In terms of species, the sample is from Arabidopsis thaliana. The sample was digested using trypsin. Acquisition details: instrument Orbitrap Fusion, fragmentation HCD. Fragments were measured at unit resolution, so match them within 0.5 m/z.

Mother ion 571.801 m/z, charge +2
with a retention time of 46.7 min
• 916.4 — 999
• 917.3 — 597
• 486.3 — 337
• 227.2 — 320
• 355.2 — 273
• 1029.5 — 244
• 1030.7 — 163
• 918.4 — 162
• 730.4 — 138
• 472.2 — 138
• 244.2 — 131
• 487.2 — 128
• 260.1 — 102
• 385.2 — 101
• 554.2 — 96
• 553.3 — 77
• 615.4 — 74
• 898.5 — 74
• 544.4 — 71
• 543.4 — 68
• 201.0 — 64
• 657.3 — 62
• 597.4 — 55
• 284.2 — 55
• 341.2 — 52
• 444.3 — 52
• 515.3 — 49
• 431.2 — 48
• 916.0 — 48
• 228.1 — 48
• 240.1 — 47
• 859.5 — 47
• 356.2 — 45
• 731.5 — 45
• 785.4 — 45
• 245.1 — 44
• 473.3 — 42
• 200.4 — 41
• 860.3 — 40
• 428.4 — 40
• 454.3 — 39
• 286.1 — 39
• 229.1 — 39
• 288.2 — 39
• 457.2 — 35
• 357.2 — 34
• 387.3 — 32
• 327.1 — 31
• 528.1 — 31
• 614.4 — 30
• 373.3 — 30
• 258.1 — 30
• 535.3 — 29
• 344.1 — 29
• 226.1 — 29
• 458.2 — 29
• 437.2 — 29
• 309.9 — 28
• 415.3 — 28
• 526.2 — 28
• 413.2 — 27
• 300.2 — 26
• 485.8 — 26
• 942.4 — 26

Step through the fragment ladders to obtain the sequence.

The precursor at m/z 571.801 with charge 2+ has a neutral mass of 1141.587 Da.

Starting from water plus a proton (19.018), the y series reads from the C-terminus:
y2 260.1: +241.1 = tentatively K/Q + L/I, order unknown
y4 486.3: +226.2 = tentatively E + P, or L/I + L/I, order unknown
y5 615.4: +129.1 = E
y6 730.4: +115.0 = D
y7 859.5: +129.1 = E
y8 916.4: +56.9 = G
y9 1029.5: +113.1 = L/I
Going from the last y ion to the whole peptide (MH+): 113.1 = L/I

In the b series, reading runs from the N-terminus and begins at a proton (1.007):
b2 227.2: +226.2 = tentatively E + P, or L/I + L/I, order unknown
b3 284.2: +57.0 = G
b4 413.2: +129.0 = E
b6 657.3: +244.1 = tentatively D + E, or F + P, or L/I + M, or M(+15.99) + P, order unknown

The steps fix LLGEDE{226.2}{241.1}, where a mass stands for residues that they leave open. Any L could be I.

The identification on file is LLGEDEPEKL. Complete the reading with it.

The gap of 226.2 is PE, calculated 226.095.
The gap of 241.1 is KL, calculated 241.179.
The whole peptide comes to 1141.587 Da, against 1141.587 measured.

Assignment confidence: confident
Fragment assignments:
y2: 260.1
y4: 486.3
y5: 615.4
y6: 730.4
y7: 859.5
y8: 916.4
y9: 1029.5
y9++: 515.3
b2: 227.2
b3: 284.2
b4: 413.2
b6: 657.3
y5-H2O: 597.4
y8-H2O: 898.5
a4: 385.2
y4 M+1: 487.2
y6 M+1: 731.5
y8 M+1: 917.3
y9 M+1: 1030.7